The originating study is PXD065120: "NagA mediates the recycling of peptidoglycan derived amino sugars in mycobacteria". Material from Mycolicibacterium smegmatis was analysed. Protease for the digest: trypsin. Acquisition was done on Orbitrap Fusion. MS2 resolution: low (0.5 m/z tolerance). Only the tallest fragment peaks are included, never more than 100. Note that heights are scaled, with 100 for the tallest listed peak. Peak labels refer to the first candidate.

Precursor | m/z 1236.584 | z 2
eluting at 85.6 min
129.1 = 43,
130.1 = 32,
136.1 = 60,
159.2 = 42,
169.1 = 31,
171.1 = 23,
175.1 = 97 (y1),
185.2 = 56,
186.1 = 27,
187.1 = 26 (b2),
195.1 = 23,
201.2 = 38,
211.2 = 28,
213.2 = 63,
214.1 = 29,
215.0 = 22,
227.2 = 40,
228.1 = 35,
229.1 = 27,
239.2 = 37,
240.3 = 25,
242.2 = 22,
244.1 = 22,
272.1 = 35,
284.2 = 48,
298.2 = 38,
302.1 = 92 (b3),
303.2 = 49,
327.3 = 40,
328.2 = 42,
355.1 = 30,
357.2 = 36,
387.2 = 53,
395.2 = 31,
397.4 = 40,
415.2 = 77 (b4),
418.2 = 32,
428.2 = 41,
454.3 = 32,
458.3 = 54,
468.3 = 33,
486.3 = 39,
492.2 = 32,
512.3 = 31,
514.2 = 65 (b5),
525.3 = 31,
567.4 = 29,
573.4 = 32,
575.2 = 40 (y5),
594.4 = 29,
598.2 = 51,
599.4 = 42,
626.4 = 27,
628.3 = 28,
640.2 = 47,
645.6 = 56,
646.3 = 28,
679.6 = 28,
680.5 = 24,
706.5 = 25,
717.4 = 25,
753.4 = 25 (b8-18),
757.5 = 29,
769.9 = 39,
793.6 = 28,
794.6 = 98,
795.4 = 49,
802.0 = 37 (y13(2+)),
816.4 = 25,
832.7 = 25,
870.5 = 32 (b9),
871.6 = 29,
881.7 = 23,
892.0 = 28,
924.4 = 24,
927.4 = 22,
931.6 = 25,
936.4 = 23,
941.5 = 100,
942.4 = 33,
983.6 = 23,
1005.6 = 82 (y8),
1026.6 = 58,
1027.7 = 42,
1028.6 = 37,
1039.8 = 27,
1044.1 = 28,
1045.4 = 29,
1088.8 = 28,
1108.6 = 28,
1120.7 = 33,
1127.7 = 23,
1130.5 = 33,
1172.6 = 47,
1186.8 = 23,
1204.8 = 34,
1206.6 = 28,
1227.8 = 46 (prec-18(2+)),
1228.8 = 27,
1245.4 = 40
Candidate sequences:
1. ADDLVISGVPFTHDPWM(ox)ASQNR | high
Modifications: oxidation on M17
Calculated monoisotopic mass: 2471.1540 Da
Protein match: Oxidoreductase, aldo/keto reductase family (MSMEI_6564, I7FNY1)
Precursor neutral mass: 2471.153 Da
Stretches of unproven order: A1-D2, I6-V9, P10-D14, P15-M17, A18-N21